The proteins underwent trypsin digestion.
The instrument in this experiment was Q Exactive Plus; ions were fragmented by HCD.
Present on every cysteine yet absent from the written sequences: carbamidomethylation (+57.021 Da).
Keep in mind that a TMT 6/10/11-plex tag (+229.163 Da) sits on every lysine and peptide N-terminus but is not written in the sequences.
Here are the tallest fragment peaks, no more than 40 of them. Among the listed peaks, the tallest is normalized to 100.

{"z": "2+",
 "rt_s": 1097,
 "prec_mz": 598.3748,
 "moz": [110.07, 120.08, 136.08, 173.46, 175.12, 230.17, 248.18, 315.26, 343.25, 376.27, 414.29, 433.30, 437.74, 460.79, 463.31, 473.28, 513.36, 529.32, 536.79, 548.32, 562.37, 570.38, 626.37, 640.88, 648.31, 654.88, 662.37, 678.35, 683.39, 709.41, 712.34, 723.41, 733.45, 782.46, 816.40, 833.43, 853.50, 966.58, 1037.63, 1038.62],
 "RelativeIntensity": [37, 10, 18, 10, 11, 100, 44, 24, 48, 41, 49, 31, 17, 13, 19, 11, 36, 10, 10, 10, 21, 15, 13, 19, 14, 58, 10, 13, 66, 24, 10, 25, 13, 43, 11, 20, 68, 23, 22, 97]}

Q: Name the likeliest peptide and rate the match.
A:
1. LAVGYSK, probability 0.99

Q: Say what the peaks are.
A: 136.08 (immonium Y), 230.17 (whole tag), 315.26 (a(1)), 343.25 (b(1)), 376.27 (y(1)), 414.29 (b(2)), 463.31 (y(2)), 513.36 (b(3)), 570.38 (b(4)), 626.37 (y(3)), 683.39 (y(4)), 733.45 (b(5)), 782.46 (y(5)), 853.50 (y(6))

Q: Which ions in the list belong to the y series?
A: y1, y2, y3, y4, y5 and y6.

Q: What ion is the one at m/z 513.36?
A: Peak at m/z 513.36, assigned b(3): the first 3 residues (LAV), charge 1+.